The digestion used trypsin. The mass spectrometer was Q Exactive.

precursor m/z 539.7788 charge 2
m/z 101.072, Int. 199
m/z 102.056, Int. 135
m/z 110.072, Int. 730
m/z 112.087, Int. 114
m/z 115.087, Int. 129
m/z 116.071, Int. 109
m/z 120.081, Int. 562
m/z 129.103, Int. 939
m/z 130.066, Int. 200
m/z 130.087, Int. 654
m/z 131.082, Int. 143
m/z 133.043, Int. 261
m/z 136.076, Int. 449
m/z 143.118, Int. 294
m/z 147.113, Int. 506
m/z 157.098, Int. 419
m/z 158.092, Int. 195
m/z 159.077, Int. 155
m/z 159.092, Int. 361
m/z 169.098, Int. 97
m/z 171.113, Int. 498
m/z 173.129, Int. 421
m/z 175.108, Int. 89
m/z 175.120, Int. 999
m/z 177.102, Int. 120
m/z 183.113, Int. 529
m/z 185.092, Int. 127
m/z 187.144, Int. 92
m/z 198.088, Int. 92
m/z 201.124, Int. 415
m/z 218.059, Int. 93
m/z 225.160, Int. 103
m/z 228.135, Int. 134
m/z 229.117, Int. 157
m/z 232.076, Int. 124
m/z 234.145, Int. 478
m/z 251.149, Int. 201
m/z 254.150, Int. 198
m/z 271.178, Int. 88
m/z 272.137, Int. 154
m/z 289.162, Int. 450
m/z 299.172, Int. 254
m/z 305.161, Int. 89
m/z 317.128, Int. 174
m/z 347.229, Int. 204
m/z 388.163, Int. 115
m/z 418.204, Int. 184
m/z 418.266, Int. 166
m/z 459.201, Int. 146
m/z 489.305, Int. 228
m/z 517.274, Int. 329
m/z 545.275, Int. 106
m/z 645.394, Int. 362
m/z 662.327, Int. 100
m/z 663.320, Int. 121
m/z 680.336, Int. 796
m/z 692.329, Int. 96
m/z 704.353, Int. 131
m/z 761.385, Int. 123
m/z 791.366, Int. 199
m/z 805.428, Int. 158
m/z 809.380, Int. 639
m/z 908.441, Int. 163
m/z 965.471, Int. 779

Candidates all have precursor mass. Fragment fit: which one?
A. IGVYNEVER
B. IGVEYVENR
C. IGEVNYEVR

Answer: B

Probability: 99%
Fragment annotation: 102.056 [imm E], 112.087 [imm R-NH3], 136.076 [imm Y], 143.118 [a2], 158.092 [y1-NH3], 171.113 [b2], 175.120 [y1], 272.137 [y2-NH3], 289.162 [y2], 418.204 [y3], 517.274 [y4], 662.327 [y5-H2O], 680.336 [y5], 791.366 [y6-H2O], 809.380 [y6], 908.441 [y7], 965.471 [y8]